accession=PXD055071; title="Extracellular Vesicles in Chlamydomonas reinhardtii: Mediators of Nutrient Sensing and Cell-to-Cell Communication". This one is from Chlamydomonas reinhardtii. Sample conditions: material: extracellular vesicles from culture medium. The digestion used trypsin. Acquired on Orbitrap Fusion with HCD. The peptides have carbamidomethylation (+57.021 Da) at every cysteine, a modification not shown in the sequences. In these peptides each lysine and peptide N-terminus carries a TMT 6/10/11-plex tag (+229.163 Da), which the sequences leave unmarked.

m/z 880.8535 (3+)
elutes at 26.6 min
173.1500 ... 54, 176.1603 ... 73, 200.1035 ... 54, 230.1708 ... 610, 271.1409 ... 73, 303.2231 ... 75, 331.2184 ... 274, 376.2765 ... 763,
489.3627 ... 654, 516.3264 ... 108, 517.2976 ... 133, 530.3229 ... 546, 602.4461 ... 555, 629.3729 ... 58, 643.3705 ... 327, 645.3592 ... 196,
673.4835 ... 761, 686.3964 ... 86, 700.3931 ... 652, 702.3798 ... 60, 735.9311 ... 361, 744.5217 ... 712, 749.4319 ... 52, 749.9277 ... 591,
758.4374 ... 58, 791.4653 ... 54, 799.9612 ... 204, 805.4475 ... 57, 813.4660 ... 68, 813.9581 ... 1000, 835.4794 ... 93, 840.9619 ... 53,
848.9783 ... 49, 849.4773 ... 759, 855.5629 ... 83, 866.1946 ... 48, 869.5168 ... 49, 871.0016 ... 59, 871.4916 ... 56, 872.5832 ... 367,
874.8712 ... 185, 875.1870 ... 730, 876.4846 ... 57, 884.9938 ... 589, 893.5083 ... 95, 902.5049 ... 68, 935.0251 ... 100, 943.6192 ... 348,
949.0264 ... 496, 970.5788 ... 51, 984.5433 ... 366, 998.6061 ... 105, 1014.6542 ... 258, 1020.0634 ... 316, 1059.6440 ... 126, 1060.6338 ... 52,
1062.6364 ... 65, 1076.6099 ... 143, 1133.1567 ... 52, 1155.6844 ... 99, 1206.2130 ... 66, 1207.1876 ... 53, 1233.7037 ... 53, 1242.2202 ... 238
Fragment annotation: b10++ = 813.96, y1 = 376.28, y4 = 673.48, b11++ = 849.48, prec-NH3+++ = 875.19, y5 = 744.52, y2 = 489.36, b8++ = 700.39, tag ion = 230.17, b9++ = 749.93, b12++ = 884.99, y3 = 602.45, b5++ = 530.32, b13++ = 949.03, y6 = 872.58, b14++ = 984.54, y7 = 943.62, b7++ = 643.37, b15++ = 1020.06, b1 = 331.22, y8 = 1014.65, b3 = 645.36, b16++ = 1076.61, b2 = 517.30, b5 = 1059.64, y15++ = 998.61, y17++ = 1155.68, a1 = 303.22, int(QAA) = 271.14, y16++ = 1062.64, b4 = 702.38, b10-NH3++ = 805.45, b12-NH3++ = 876.48, int(QA) = 200.10, y13++ = 791.47, b11-NH3++ = 840.96, b17++ = 1133.16
Best candidate: TWQGKPENVQAAQAALLK
Match probability: 99%
Alternative assignments: none close
Mods: only the fixed ones
Molecular formula: C111[13C]12H201N28[15N]3O32
Calculated mass: 2639.5368 Da
Share of listed intensity explained: 84%
Bond coverage: 16 of 17
Source protein: Fructose-bisphosphate aldolase 1, chloroplastic (ALDCHL, Q42690)
Organism: Chlamydomonas reinhardtii
Observed mass: 2639.539 Da
Order not shown by the fragments: P6-E7